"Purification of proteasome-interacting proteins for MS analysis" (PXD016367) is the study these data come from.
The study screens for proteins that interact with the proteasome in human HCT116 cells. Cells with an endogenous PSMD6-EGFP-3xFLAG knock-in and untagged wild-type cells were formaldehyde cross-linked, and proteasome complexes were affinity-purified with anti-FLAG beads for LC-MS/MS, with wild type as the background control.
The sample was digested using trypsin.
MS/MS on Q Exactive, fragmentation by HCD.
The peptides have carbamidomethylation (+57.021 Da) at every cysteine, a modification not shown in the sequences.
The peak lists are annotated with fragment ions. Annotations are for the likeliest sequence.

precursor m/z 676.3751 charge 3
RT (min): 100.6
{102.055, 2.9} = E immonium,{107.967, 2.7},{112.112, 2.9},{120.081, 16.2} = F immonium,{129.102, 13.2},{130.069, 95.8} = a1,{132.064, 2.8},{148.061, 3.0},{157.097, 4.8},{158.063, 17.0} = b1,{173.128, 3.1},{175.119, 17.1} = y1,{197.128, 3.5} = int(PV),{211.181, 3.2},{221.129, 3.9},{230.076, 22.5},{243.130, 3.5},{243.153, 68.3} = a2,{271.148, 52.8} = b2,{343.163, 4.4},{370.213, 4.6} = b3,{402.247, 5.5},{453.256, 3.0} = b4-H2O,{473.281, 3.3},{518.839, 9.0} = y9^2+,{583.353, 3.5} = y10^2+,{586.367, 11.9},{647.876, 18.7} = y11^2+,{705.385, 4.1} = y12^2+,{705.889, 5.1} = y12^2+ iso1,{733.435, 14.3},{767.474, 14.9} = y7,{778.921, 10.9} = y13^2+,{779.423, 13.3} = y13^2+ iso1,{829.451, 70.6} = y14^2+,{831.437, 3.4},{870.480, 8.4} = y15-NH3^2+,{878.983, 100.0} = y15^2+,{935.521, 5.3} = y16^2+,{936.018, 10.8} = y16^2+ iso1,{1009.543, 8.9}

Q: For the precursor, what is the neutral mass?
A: Subtract 1.00728 from the m/z and multiply the result by 3: 2026.103 Da.

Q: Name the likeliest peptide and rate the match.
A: {"(+26)-MLVTFDEELRPLPVSVR": "90%"}

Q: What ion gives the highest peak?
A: m/z 878.983 is due to y15^2+, that is, the last 15 residues (VTFDEELRPLPVSVR), charge 2+.